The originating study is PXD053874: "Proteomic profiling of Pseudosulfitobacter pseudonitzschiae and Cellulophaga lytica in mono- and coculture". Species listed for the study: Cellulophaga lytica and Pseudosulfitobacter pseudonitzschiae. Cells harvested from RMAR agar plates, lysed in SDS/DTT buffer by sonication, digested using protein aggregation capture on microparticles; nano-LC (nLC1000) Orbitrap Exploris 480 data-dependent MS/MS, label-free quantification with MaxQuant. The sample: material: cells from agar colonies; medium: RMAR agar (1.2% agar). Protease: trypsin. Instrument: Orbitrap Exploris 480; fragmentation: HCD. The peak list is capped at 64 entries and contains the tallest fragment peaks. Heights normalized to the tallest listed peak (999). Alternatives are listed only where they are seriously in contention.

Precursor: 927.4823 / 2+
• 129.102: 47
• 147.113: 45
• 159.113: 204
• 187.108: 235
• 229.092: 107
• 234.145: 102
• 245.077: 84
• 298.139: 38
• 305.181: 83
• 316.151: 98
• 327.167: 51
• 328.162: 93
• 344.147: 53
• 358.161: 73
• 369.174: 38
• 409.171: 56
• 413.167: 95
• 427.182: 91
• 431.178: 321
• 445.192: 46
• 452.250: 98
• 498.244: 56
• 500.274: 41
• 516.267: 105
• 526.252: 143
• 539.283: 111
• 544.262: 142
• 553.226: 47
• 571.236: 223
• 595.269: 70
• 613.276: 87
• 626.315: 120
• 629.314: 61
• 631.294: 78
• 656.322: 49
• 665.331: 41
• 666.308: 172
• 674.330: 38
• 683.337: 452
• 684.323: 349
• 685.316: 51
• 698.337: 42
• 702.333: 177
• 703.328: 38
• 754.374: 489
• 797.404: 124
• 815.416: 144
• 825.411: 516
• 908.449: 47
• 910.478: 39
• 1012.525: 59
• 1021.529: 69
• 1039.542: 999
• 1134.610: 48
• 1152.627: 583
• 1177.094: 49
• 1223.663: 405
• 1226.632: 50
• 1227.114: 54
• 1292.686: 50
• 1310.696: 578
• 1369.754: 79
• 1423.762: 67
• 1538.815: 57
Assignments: 129.10 -> y1-18; 147.11 -> y1; 159.11 -> a2; 187.11 -> b2; 234.15 -> y2; 245.08 -> ED internal; 298.14 -> b3-18; 305.18 -> y3; 316.15 -> b3; 344.15 -> VED internal; 358.16 -> EDL internal; 413.17 -> b4-18; 431.18 -> b4; 445.19 -> EDLS internal; 452.25 -> y4; 516.27 -> a5; 526.25 -> b5-18; 539.28 -> y5; 544.26 -> b5; 626.32 -> y6; 631.29 -> b6; 665.33 -> y7-18; 666.31 -> y7-17; 683.34 -> y7; 684.32 -> b7-18; 702.33 -> b7; 754.37 -> y8; 797.40 -> b8-18; 815.42 -> b8; 825.41 -> y9; 908.45 -> y10-18; 1021.53 -> y11-18; 1039.54 -> y11; 1134.61 -> y12-18; 1152.63 -> y12; 1223.66 -> y13; 1292.69 -> y14-18; 1310.70 -> y14; 1538.82 -> y16
Best match: SVEDLSAILTAAGSSFASK (high)
Molecular formula: C80H132N20O30
Calculated monoisotopic mass: 1852.9418 Da
Error: +4.4 ppm
Intensity explained: 82%
Bonds covered: 16 of 18
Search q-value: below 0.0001
Protein: Small ribosomal subunit protein uS2 (rpsB, F0RC28)
Protein's organism: Cellulophaga lytica
Observed mass: 1852.950 Da
Order taken from the database: S1-V2, L9-T10